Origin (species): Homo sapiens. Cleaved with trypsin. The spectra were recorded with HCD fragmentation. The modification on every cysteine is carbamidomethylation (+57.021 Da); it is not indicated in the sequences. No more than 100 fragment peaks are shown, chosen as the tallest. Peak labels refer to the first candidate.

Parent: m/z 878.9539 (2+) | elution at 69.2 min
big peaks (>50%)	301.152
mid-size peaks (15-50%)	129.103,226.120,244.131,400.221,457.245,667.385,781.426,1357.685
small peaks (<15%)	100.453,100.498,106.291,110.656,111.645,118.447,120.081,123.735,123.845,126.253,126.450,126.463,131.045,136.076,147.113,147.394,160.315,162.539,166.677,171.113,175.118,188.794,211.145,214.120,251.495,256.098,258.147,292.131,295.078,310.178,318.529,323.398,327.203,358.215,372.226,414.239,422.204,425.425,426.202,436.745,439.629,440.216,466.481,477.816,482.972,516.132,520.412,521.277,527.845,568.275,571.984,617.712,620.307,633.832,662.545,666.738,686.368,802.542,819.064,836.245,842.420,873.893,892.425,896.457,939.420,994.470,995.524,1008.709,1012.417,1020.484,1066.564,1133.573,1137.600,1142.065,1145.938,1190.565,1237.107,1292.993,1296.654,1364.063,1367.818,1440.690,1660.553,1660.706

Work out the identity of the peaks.
147.113: y1
310.178: y2
667.385: y5
781.426: y6
896.457: y7
995.524: y8
1066.564: y9
1137.600: y10
1357.685: y12
131.045: b1
244.131: b2
301.152: b3
400.221: b4
457.245: b5
620.307: b6
129.103: y1-H2O
440.216: y3-NH3
226.120: b2-H2O
372.226: a4
171.113: internal-LG
211.145: internal-PI
214.120: internal-GVG
292.131: internal-GYA
327.203: internal-LGVG
358.215: internal-PIF
426.202: internal-VDNP
521.277: internal-PIFY
120.081: immonium F
136.076: immonium Y

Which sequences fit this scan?
(carb)-SLGVGYAAVDNPIFYK, firm

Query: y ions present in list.
y1, y2, y5, y6, y7, y8, y9, y10 and y12.